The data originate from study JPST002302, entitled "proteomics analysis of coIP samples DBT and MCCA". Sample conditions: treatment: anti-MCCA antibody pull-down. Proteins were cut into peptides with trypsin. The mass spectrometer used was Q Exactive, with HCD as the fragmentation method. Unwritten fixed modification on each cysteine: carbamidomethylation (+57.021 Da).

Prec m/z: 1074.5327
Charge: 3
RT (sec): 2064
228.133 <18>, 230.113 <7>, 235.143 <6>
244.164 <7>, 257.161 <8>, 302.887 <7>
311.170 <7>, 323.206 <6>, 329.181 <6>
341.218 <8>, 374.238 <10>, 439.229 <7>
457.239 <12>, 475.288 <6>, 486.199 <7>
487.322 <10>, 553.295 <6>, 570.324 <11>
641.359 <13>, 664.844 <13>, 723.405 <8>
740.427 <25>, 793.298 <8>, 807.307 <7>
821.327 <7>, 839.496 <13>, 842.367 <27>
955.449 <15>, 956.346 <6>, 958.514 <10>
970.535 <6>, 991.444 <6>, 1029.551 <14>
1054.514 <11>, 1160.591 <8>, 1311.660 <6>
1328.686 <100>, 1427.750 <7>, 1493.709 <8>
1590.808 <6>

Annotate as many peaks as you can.
b2 = 228.133, internal TQ = 230.113, y4^2+ = 244.164, y2-18 = 257.161, b3-18 = 311.170, b3 = 329.181, internal NII = 341.218, y3 = 374.238, b4-18 = 439.229, b4 = 457.239, internal PAMAD = 486.199, y4 = 487.322, b5-17 = 553.295, b5 = 570.324, b6 = 641.359, y12^2+ = 664.844, b7-17 = 723.405, b7 = 740.427, b8 = 839.496, y8 = 958.514, b9 = 970.535, y9 = 1029.551, y20^2+ = 1054.514, y10 = 1160.591, y12-17 = 1311.660, y12 = 1328.686, y13 = 1427.750, y14 = 1590.808

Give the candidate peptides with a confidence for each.
NITQIAVVMGSCTAGGAYVPAMADENIIVQK
Estimated probability: 99%
Competing matches: none

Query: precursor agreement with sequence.
Theoretical m/z 1074.5383; mass error -5.2 ppm.